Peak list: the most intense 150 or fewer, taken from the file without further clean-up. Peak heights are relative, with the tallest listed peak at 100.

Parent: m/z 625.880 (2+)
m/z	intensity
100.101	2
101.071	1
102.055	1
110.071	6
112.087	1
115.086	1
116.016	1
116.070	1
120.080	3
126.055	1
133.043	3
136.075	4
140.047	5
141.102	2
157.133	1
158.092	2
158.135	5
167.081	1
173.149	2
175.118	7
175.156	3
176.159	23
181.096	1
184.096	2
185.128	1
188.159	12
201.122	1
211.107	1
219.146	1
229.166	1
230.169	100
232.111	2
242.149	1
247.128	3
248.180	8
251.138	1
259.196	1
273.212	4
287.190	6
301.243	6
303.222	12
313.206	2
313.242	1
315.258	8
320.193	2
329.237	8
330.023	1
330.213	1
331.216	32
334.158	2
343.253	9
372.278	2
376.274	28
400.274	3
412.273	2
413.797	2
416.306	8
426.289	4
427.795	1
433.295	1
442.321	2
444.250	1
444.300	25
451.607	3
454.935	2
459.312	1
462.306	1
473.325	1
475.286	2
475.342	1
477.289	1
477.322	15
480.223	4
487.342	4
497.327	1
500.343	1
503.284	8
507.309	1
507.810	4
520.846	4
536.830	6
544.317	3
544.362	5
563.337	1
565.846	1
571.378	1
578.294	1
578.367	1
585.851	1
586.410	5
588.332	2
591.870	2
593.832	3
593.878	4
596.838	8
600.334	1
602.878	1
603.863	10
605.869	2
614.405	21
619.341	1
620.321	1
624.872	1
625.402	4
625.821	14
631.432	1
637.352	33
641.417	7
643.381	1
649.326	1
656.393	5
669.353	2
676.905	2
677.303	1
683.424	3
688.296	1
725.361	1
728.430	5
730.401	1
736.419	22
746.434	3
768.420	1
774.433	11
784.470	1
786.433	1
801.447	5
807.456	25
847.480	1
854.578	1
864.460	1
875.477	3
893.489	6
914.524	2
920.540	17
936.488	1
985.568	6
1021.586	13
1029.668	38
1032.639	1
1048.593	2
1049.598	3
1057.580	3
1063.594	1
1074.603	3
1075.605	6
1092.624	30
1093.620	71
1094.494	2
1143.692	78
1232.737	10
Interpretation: (tmt)-TLAVC(cam)TK(tmt) - near certain, 99%
Mods: a TMT 6/10/11-plex tag on the N-terminus, carbamidomethylation on C5 and a TMT 6/10/11-plex tag on K7
Molecular formula: C49[13C]8H101N11[15N]2O15S
Calculated mass: 1249.7470 Da
Explained intensity: 38%
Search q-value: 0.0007
Source protein: dynamin GTPase (NEMVEDRAFT_v1g191557, A7SN34)
Taxon: Nematostella vectensis
Measured neutral mass: 1249.745 Da
Order not fixed by the main ion series: none
Ions assigned: 376.274 = y1, 477.322 = y2, 637.352 = y3, 736.419 = y4, 807.456 = y5, 920.540 = y6, 331.216 = b1, 444.300 = b2, 614.405 = b4, 774.433 = b5, 875.477 = b6, 459.312 = y2-H2O, 619.341 = y3-H2O, 620.321 = y3-NH3, 426.289 = b2-H2O, 497.327 = b3-H2O, 303.222 = a1, 416.306 = a2, 487.342 = a3, 586.410 = a4, 133.043 = imm C(cam), 230.169 = cleaved tag

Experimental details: The sample material stems from Nematostella vectensis. Sample conditions: material: decellularized mesoglea (extracellular matrix). The peptides come from proteins digested with trypsin. MS used: Q Exactive.